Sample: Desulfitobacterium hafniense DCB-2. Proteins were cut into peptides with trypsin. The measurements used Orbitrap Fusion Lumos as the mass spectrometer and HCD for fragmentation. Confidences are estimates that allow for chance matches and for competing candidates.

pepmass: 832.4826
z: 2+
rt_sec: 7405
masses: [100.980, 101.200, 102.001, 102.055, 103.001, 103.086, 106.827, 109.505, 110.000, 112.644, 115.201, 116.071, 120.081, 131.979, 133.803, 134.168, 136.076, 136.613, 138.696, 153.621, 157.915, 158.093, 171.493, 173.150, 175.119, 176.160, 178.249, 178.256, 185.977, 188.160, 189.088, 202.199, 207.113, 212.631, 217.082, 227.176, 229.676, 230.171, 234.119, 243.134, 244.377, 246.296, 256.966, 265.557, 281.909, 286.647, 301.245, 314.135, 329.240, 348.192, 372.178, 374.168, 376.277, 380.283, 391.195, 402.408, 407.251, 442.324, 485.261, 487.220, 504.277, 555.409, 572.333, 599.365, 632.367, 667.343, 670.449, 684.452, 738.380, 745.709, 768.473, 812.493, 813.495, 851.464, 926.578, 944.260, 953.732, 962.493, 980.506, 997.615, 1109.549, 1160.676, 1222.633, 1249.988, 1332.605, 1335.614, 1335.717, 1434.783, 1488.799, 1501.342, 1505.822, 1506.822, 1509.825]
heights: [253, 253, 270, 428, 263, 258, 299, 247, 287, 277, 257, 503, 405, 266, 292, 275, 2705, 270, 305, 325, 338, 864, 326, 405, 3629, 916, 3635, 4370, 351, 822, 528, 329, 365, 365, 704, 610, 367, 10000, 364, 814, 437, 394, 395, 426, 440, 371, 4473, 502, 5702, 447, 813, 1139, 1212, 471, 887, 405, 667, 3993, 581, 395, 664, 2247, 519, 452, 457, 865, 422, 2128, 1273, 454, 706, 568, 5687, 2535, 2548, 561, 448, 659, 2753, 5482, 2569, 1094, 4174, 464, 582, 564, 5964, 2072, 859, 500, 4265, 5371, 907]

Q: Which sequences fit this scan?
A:
  [TMT6plex]-VLLEELAYLSER	99%

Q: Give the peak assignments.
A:
mz,ion
230.171,intact tag
1335.717,y11
329.240,b1
813.495,b5
997.615,b7
301.245,a1
1222.633,y10
442.324,b2
175.119,y1
980.506,y8
136.076,immonium Y
1109.549,y9
926.578,b6
851.464,y7
555.409,b3
684.452,b4
738.380,y6
374.168,y3-NH3
1160.676,b8
391.195,y3
667.343,y5
158.093,y1-NH3
243.134,internal LE
372.178,internal LEE
217.082,internal SE
504.277,y4
962.493,y8-H2O
227.176,internal LL
485.261,internal LLEE
189.088,internal SE-CO
348.192,internal LAY
102.055,immonium E

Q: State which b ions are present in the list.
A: b1, b2, b3, b4, b5, b6, b7 and b8.

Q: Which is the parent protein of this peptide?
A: Adenylosuccinate synthetase (purA, B8G0I5), residues 78 to 89.

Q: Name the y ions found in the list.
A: y1, y3, y4, y5, y6, y7, y8, y9, y10 and y11.

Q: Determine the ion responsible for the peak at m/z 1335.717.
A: m/z 1335.717: y11, the last 11 residues (LLEELAYLSER), charge 1+.